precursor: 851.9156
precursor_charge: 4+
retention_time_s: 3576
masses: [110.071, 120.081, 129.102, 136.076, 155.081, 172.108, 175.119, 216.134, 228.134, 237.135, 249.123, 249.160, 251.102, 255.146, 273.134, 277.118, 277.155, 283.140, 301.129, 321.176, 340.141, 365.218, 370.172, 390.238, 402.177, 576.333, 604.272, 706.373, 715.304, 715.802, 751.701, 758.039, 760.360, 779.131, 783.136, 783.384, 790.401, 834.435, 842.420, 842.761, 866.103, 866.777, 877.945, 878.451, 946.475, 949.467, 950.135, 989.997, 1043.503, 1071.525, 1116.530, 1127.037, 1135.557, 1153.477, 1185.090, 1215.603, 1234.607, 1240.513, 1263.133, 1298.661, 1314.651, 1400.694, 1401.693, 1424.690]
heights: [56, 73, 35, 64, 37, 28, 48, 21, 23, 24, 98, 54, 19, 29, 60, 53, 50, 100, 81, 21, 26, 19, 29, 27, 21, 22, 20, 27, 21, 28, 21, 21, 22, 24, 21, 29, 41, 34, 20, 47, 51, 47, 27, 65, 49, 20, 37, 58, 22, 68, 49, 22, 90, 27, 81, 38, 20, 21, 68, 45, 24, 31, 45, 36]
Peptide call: FEPGQSYAGVVQYSHSQMQEHVSLRSPSIR, 90%
Chemical formula: C148H226N44O47S
Precursor mass error: -1.0 ppm
Intensity explained: 56%
From protein: Collagen alpha-1(VI) chain (COL6A1, P12109)
Protein's organism: Homo sapiens
Neutral mass: 3403.633 Da
Residues the ladder does not order: F1-E2, P3-Y7, Q17-E20, H21-R25, S26-I29
Ion assignments: y1+ = 175.119, y10++ = 576.333, y14++ = 834.435, y15++ = 877.945, y16++ = 946.475, y17++ = 989.997, y18++ = 1071.525, y20++ = 1185.090, y20+++ = 790.401, y21++ = 1234.607, y22++ = 1263.133, y22+++ = 842.420, y23++ = 1298.661, y23+++ = 866.103, y28+++ = 1043.503, b2+ = 277.118, b11+ = 1135.557, b25+++ = 949.467, y4-NH3++ = 228.134, y19-NH3++ = 1127.037, a2+ = 249.123, int(PG) = 155.081, int(HV) = 237.135, int(SY) = 251.102, int(PGQ) = 283.140, int(PGQS) = 370.172, int(PGQSYA) = 604.272, immonium H = 110.071, immonium F = 120.081, immonium Y = 136.076, y22+++ iso1 = 842.761

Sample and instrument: Material from Homo sapiens was analysed. The sample was digested using trypsin. Fragmentation: HCD.